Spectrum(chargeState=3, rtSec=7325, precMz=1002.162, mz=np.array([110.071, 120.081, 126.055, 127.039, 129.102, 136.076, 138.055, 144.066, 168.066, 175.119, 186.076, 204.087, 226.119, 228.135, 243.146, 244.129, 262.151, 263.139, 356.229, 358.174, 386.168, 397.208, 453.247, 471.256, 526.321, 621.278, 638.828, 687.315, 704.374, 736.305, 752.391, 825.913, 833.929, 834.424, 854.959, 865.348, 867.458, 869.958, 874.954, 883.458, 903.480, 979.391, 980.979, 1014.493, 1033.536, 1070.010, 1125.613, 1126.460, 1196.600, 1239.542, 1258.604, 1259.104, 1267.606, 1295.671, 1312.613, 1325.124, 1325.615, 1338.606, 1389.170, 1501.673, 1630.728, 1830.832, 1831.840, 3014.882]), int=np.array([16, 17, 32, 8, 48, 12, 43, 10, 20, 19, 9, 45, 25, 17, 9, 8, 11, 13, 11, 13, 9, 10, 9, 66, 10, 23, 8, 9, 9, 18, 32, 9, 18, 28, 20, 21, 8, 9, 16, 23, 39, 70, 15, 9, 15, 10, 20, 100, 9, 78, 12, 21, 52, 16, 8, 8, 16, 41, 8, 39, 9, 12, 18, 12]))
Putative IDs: {"INKDPALDLGHSLEYVIFNEDC(cam)QASR": "90%"}
Modified residues: carbamidomethylation on C22 | Formula: C130H202N36O44S | Explained intensity: 65% | Bonds covered: 16 of 25 | From protein: Retinal guanylyl cyclase 2 (GUCY2F, O02740) | Residues: 83-108 | Species: Bos taurus | Neutral mass: 3003.464 Da | Residues whose order the peaks leave open: I1-N2, P5-D8, L9-H11, S12-L13, C22-A24
Matched peaks: y1 at 175.119; y2 at 262.151; y5 at 621.278; y6 at 736.305; y7 at 865.348; y8 at 979.391; y9 at 1126.460; y10 at 1239.542; y11 at 1338.606; y12 at 1501.673; y13 at 1630.728; y15 at 1830.832; y22^2+ at 1267.606; y23^2+ at 1325.124; y24^2+ at 1389.170; b2 at 228.135; b3 at 356.229; b4 at 471.256; b8 at 867.458; b14^2+ at 752.391; b15^2+ at 833.929; b16^2+ at 883.458; y22-H2O^2+ at 1258.604; b4-H2O at 453.247; b16-NH3^2+ at 874.954; internal-NK at 243.146; internal-KD at 244.129; internal-YV at 263.139; internal-NKD at 358.174; internal-DPAL at 397.208; imm(H) at 110.071; imm(F) at 120.081; imm(Y) at 136.076; b15^2+ isotope at 834.424; y22-H2O^2+ isotope at 1259.104; y23^2+ isotope at 1325.615; y15 isotope at 1831.840

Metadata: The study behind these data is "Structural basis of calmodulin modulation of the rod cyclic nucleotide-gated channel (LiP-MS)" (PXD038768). The sample material stems from Bos taurus. Rod outer segments in LiP buffer, calmodulin titration, 5 min proteinase K or water, boiled, deoxycholate, TCEP/iodoacetamide, trypsin/Lys-C, C18 cleanup; Easy-nLC 1200 C18 120 min gradient, Orbitrap Exploris 480, 41-window DIA; pooled DDA for library. Sample details: material: rod outer segment membranes. Protein digestion was performed with trypsin. Instrument: Orbitrap Exploris 480 (fragmentation by HCD).